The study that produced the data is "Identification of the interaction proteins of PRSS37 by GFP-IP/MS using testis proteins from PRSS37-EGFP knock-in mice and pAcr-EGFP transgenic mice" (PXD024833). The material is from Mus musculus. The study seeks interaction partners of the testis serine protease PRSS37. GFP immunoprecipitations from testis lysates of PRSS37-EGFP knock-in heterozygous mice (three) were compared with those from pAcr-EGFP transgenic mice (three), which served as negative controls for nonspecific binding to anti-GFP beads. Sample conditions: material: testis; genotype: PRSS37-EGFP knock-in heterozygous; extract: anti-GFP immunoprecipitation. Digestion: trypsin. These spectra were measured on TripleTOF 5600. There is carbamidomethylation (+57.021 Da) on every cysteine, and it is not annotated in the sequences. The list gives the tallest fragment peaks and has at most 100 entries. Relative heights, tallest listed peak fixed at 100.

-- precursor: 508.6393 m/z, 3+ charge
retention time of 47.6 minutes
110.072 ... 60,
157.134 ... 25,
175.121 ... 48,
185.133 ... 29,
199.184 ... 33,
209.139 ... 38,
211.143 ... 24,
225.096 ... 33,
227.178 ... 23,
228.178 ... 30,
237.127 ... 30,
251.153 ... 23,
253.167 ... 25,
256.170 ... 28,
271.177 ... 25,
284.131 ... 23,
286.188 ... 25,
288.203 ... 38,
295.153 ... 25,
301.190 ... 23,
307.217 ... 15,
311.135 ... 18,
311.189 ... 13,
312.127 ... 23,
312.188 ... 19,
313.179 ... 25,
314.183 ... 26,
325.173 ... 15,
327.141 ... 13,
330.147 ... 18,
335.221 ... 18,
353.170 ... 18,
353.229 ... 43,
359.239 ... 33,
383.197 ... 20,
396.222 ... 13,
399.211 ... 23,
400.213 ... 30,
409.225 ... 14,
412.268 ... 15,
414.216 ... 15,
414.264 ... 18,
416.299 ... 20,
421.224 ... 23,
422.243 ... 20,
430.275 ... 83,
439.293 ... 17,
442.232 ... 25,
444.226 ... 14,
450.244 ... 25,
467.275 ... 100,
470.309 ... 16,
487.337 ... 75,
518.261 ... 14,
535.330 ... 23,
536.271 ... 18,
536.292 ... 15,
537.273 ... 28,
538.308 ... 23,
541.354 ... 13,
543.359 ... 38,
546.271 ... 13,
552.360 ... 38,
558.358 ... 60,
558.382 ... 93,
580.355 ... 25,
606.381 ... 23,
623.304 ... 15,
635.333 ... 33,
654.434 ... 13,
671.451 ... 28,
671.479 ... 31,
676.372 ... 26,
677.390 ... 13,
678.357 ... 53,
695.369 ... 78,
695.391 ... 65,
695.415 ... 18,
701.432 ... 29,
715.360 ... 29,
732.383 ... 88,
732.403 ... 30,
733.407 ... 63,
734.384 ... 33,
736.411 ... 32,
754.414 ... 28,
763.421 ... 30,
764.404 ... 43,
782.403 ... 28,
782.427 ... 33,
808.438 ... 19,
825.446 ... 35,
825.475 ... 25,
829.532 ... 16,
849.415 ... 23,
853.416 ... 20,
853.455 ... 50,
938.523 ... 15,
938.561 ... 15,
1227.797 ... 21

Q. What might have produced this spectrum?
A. RPVNLDSALAALRK [confident, 99%]

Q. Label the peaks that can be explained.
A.
- 416.30: y_3
- 487.34: y_4
- 558.38: y_5
- 671.45: y_6
- 829.53: y_8
- 353.23: b_3
- 467.28: b_4
- 580.36: b_5
- 695.39: b_6
- 782.43: b_7
- 853.46: b_8
- 286.19: y_2-NH3
- 470.31: y_4-NH3
- 541.35: y_5-NH3
- 271.18: y_5-NH3 2+
- 654.43: y_6-NH3
- 335.22: b_3-H2O
- 450.24: b_4-NH3
- 678.36: b_6-NH3
- 764.40: b_7-H2O
- 383.20: b_7-NH3 2+
- 552.36: a_5
- 412.27: internal-AALR
- 442.23: internal-VNLD